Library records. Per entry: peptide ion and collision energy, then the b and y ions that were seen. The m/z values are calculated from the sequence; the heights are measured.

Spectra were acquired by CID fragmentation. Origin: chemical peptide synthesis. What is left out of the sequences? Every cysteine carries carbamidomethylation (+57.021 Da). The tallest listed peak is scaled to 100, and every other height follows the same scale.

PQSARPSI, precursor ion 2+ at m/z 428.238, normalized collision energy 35
```text
m=226.119 h=37 = b2
m=313.151 h=5 = b3
m=316.187 h=8 = y3
m=362.690 h=11 = b7^2
m=379.711 h=3 = y7^2
m=472.288 h=2 = y4
m=540.289 h=7 = b5
m=543.325 h=9 = y5
m=630.357 h=100 = y6
m=724.374 h=2 = b7
m=758.416 h=11 = y7
```

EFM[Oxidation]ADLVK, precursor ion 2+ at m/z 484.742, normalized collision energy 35
```text
m=147.113 h=25 = y1
m=246.181 h=25 = y2
m=346.686 h=41 = y6^2
m=359.265 h=38 = y3
m=420.220 h=12 = y7^2
m=474.292 h=41 = y4
m=545.329 h=100 = y5
m=692.365 h=19 = y6
```

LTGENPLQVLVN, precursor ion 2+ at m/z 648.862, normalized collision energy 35
```text
m=215.139 h=7 = b2
m=232.129 h=27 = y2
m=345.213 h=25 = y3
m=401.203 h=5 = b4
m=444.282 h=27 = y4
m=515.246 h=16 = b5
m=572.340 h=20 = y5
m=612.299 h=16 = b6
m=725.383 h=20 = b7
m=782.477 h=20 = y7
m=853.441 h=34 = b8
m=896.520 h=2 = y8
m=952.510 h=48 = b9
m=1065.594 h=100 = b10
m=1164.662 h=77 = b11
```

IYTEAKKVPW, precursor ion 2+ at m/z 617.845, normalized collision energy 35
```text
m=205.097 h=7 = y1
m=277.155 h=9 = b2
m=302.150 h=100 = y2
m=364.726 h=4 = y6^2
m=378.202 h=8 = b3
m=401.218 h=9 = y3
m=429.248 h=2 = y7^2
m=467.274 h=2 = b8^2
m=479.771 h=61 = y8^2
m=507.245 h=8 = b4
m=515.800 h=11 = b9^2
m=529.313 h=10 = y4
m=561.303 h=35 = y9^2
m=578.282 h=7 = b5
m=657.408 h=25 = y5
m=706.377 h=4 = b6
m=728.445 h=16 = y6
m=834.472 h=18 = b7
m=857.488 h=9 = y7
m=933.540 h=99 = b8
m=958.536 h=28 = y8
m=1030.593 h=3 = b9
m=1121.599 h=1 = y9
```

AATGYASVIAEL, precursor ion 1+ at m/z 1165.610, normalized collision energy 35
```text
m=464.214 h=7 = b5
m=535.251 h=13 = b6
m=622.283 h=5 = b7
m=631.366 h=8 = y6
m=702.403 h=7 = y7
m=721.352 h=21 = b8
m=834.436 h=49 = b9
m=905.473 h=46 = b10
m=1023.536 h=4 = y10
m=1034.515 h=100 = b11
```

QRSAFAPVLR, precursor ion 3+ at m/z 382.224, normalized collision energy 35
```text
m=242.666 h=100 = y4^2
m=278.184 h=15 = y5^2
m=288.203 h=6 = y2
m=295.656 h=7 = b5^2
m=331.174 h=64 = b6^2
m=351.719 h=2 = y6^2
m=387.271 h=4 = y3
m=429.235 h=2 = b8^2
m=443.236 h=4 = b4
m=484.324 h=76 = y4
m=485.777 h=19 = b9^2
m=508.804 h=1 = y9^2
m=555.361 h=6 = y5
m=590.305 h=10 = b5
m=661.342 h=31 = b6
```

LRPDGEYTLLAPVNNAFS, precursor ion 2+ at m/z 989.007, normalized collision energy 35
```text
m=482.272 h=3 = b4
m=552.241 h=2 = y5
m=615.330 h=1 = b11^2
m=668.336 h=2 = b6
m=713.390 h=1 = b13^2
m=748.362 h=59 = y7
m=770.412 h=2 = b14^2
m=819.400 h=33 = y8
m=827.433 h=7 = b15^2
m=831.400 h=4 = b7
m=862.952 h=17 = b16^2
m=932.484 h=10 = y9
m=936.486 h=21 = b17^2
m=1045.568 h=16 = y10
m=1146.615 h=2 = y11
m=1158.615 h=46 = b10
m=1229.652 h=100 = b11
m=1309.679 h=1 = y12
m=1425.774 h=5 = b13
m=1539.817 h=2 = b14
m=1707.822 h=4 = y16
```

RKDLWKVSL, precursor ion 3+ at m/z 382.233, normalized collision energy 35
```text
m=132.102 h=13 = y1
m=200.619 h=23 = b3^2
m=219.134 h=14 = y2
m=257.161 h=18 = b4^2
m=285.203 h=10 = b2
m=316.692 h=4 = y5^2
m=318.202 h=2 = y3
m=350.200 h=17 = b5^2
m=373.234 h=7 = y6^2
m=400.230 h=28 = b3
m=414.248 h=32 = b6^2
m=446.297 h=28 = y4
m=463.782 h=43 = b7^2
m=507.298 h=100 = b8^2
m=513.314 h=7 = b4
m=632.377 h=23 = y5
m=699.394 h=6 = b5
m=745.461 h=3 = y6
m=827.489 h=2 = b6
```

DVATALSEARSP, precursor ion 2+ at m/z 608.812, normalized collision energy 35
```text
m=203.103 h=26 = y2
m=215.103 h=2 = b2
m=286.140 h=3 = b3
m=359.204 h=21 = y3
m=387.187 h=3 = b4
m=415.722 h=2 = y8^2
m=430.241 h=26 = y4
m=458.225 h=8 = b5
m=466.246 h=2 = y9^2
m=501.764 h=7 = y10^2
m=507.764 h=21 = b10^2
m=551.299 h=44 = y11^2
m=559.283 h=20 = y5
m=571.309 h=25 = b6
m=646.315 h=26 = y6
m=658.341 h=10 = b7
m=759.400 h=19 = y7
m=787.383 h=12 = b8
m=830.437 h=8 = y8
m=858.420 h=17 = b9
m=931.484 h=6 = y9
m=1002.521 h=3 = y10
m=1014.521 h=100 = b10
m=1101.553 h=65 = b11
```

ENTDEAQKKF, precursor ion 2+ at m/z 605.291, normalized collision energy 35
```text
m=244.093 h=12 = b2
m=294.181 h=37 = y2
m=311.190 h=7 = y5^2
m=345.140 h=3 = b3
m=375.711 h=27 = y6^2
m=422.276 h=30 = y3
m=433.224 h=3 = y7^2
m=458.704 h=7 = b8^2
m=460.167 h=23 = b4
m=483.748 h=41 = y8^2
m=522.751 h=81 = b9^2
m=540.770 h=58 = y9^2
m=550.335 h=13 = y4
m=589.210 h=11 = b5
m=621.372 h=35 = y5
m=660.247 h=3 = b6
m=750.414 h=100 = y6
m=788.306 h=12 = b7
m=865.441 h=30 = y7
m=916.401 h=15 = b8
m=966.489 h=30 = y8
m=1044.496 h=5 = b9
m=1080.532 h=3 = y9
```

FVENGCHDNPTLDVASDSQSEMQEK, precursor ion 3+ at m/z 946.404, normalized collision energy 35
```text
m=276.155 h=5 = y2
m=376.187 h=2 = b3
m=404.214 h=10 = y3
m=422.674 h=2 = b7^2
m=440.197 h=2 = y7^2
m=483.713 h=4 = y8^2
m=535.254 h=31 = y4
m=537.209 h=8 = b9^2
m=541.227 h=5 = y9^2
m=584.743 h=5 = y10^2
m=585.735 h=6 = b10^2
m=620.262 h=8 = y11^2
m=636.259 h=7 = b11^2
m=664.297 h=26 = y5
m=669.796 h=11 = y12^2
m=692.801 h=13 = b12^2
m=707.282 h=1 = b6
m=727.309 h=7 = y13^2
m=750.315 h=46 = b13^2
m=751.329 h=70 = y6
m=783.851 h=6 = y14^2
m=799.849 h=58 = b14^2
m=834.375 h=12 = y15^2
m=835.367 h=63 = b15^2
m=844.341 h=9 = b7
m=878.883 h=16 = b16^2
m=879.388 h=40 = y7
m=882.901 h=18 = y16^2
m=936.397 h=35 = b17^2
m=939.923 h=1 = y17^2
m=959.368 h=7 = b8
m=966.420 h=47 = y8
m=979.913 h=10 = b18^2
m=997.436 h=4 = y18^2
m=1043.942 h=40 = b19^2
m=1065.966 h=6 = y19^2
m=1073.411 h=17 = b9
m=1081.447 h=41 = y9
m=1087.458 h=8 = b20^2
m=1145.981 h=5 = y20^2
m=1151.979 h=38 = b21^2
m=1168.479 h=100 = y10
m=1170.463 h=15 = b10
m=1174.492 h=6 = y21^2
m=1217.500 h=47 = b22^2
m=1231.513 h=5 = y22^2
m=1239.516 h=75 = y11
m=1271.511 h=4 = b11
m=1281.529 h=29 = b23^2
m=1296.035 h=3 = y23^2
m=1338.584 h=16 = y12
m=1346.050 h=48 = b24^2
m=1384.595 h=11 = b12
m=1453.611 h=13 = y13
m=1499.622 h=6 = b13
m=1566.695 h=4 = y14
m=1598.690 h=5 = b14
m=1669.728 h=3 = b15
```

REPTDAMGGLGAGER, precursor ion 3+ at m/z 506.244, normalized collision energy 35
```text
m=175.119 h=4 = y1
m=242.629 h=4 = b4^2
m=245.124 h=3 = y5^2
m=286.151 h=1 = b2
m=300.143 h=1 = b5^2
m=301.666 h=3 = y6^2
m=304.162 h=39 = y2
m=330.177 h=5 = y7^2
m=335.661 h=3 = b6^2
m=358.688 h=12 = y8^2
m=361.183 h=39 = y3
m=383.204 h=2 = b3
m=401.182 h=10 = b7^2
m=424.208 h=7 = y9^2
m=429.692 h=17 = b8^2
m=432.220 h=25 = y4
m=458.203 h=25 = b9^2
m=459.727 h=3 = y10^2
m=484.251 h=8 = b4
m=489.242 h=100 = y5
m=514.745 h=50 = b10^2
m=517.240 h=1 = y11^2
m=543.256 h=38 = b11^2
m=567.764 h=2 = y12^2
m=578.774 h=39 = b12^2
m=599.278 h=20 = b5
m=602.326 h=8 = y6
m=607.285 h=94 = b13^2
m=616.290 h=3 = y13^2
m=659.347 h=13 = y7
m=670.315 h=13 = b6
m=671.806 h=18 = b14^2
m=680.812 h=4 = y14^2
m=716.369 h=17 = y8
m=801.356 h=8 = b7
m=858.377 h=2 = b8
m=915.399 h=13 = b9
```

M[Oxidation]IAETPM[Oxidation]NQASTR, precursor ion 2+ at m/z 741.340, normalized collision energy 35
```text
m=261.127 h=10 = b2
m=276.167 h=3 = y2
m=332.164 h=18 = b3
m=363.199 h=9 = y3
m=434.236 h=10 = y4
m=461.206 h=19 = b4
m=511.240 h=3 = y9^2
m=562.254 h=31 = b5
m=575.761 h=1 = y10^2
m=611.280 h=8 = y11^2
m=676.337 h=4 = y6
m=806.342 h=2 = b7
m=823.373 h=2 = y7
m=920.385 h=100 = b8
m=1021.473 h=52 = y9
m=1048.444 h=6 = b9
m=1119.481 h=7 = b10
m=1150.516 h=31 = y10
m=1206.513 h=3 = b11
m=1221.553 h=30 = y11
m=1307.561 h=2 = b12
```